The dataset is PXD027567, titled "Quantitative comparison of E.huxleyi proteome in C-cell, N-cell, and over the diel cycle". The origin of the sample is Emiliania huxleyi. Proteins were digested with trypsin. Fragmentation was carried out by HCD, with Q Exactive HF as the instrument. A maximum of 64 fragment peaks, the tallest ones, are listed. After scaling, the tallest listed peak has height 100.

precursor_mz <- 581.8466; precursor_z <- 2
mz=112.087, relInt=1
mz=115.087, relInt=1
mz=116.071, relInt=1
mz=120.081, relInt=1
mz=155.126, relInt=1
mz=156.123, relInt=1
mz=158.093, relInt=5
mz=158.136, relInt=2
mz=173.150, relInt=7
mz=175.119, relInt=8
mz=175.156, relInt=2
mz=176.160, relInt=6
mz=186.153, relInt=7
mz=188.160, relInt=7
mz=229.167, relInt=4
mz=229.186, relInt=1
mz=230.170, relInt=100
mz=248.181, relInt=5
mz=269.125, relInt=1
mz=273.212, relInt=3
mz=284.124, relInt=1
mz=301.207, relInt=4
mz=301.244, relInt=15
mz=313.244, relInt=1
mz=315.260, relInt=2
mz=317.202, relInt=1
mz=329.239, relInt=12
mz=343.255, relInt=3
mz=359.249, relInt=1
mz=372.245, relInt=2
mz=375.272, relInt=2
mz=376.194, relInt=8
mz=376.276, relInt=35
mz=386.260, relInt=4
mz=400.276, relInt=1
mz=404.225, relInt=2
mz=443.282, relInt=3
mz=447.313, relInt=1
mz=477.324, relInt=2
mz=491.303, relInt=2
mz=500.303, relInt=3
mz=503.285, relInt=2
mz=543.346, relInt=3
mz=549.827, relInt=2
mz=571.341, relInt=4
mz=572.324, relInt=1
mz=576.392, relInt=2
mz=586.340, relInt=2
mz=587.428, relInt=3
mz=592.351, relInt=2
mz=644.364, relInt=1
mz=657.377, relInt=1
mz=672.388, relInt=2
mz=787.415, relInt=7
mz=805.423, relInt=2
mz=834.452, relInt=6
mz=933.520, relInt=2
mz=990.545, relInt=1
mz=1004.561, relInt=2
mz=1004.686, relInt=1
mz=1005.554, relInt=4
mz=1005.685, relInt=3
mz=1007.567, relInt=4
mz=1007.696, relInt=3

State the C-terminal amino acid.
Lysine, symbol K.

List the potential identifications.
1) [TMT6plex]-VGGGATDK[TMT6plex], almost certain, 99%

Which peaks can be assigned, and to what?
376.276 -> y1 +K[TMT6plex]; 491.303 -> y2 +D; 592.351 -> y3 +T; 834.452 -> y7; 329.239 -> b1 +[TMT6plex]-V; 386.260 -> b2 +G; 443.282 -> b3 +G; 500.303 -> b4 +G; 571.341 -> b5 +A; 672.388 -> b6 +T; 787.415 -> b7 +D; 359.249 -> y1-NH3; 301.244 -> a1; 543.346 -> a5; 230.170 -> cleaved tag

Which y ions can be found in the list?
y1, y2, y3 and y7.

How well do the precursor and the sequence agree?
The calculated m/z equals 581.8452; accordingly, the error equals +2.3 ppm.

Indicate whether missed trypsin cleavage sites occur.
Zero.

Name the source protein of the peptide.
C2 domain-containing protein (EMIHUDRAFT_469061, R1EZ18), residues 189 to 196 (not unique: other genes encoding it, 1).